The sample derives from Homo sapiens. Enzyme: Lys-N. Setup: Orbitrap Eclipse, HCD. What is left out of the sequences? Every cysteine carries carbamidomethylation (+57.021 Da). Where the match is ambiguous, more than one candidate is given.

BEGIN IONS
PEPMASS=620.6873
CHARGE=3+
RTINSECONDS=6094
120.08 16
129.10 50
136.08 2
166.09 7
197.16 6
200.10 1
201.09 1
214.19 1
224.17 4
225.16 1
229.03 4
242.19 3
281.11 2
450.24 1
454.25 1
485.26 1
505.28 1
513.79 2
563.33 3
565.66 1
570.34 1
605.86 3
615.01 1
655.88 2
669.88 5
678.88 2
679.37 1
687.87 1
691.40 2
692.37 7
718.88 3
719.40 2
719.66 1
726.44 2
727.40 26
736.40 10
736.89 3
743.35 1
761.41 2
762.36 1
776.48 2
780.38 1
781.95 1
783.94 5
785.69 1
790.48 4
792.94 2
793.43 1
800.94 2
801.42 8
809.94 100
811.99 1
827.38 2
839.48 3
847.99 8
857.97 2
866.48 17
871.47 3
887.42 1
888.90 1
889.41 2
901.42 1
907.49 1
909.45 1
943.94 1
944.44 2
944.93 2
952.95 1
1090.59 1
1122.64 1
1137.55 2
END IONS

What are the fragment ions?
| m/z | ion |
|---|---|
| 166.09 | y1 |
| 281.11 | y2 |
| 1090.59 | y9 |
| 687.87 | y11²⁺ |
| 761.41 | y12²⁺ |
| 809.94 | y13²⁺ |
| 866.48 | y14²⁺ |
| 242.19 | b2 |
| 726.44 | b12²⁺ |
| 790.48 | b13²⁺ |
| 847.99 | b14²⁺ |
| 678.88 | y11-H2O²⁺ |
| 679.37 | y11-NH3²⁺ |
| 800.94 | y13-H2O²⁺ |
| 801.42 | y13-NH3²⁺ |
| 857.97 | y14-NH3²⁺ |
| 224.17 | b2-H2O |
| 225.16 | b2-NH3 |
| 781.95 | b13-NH3²⁺ |
| 839.48 | b14-NH3²⁺ |
| 214.19 | a2 |
| 615.01 | prec-NH3³⁺ |
| 200.10 | internal-AQ |
| 120.08 | imm(F) |

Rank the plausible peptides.
KLPFQRLVREIAQDF (confidence 99%)

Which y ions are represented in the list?
y1, y2, y9, y11, y12, y13 and y14.

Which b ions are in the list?
b2, b12, b13 and b14.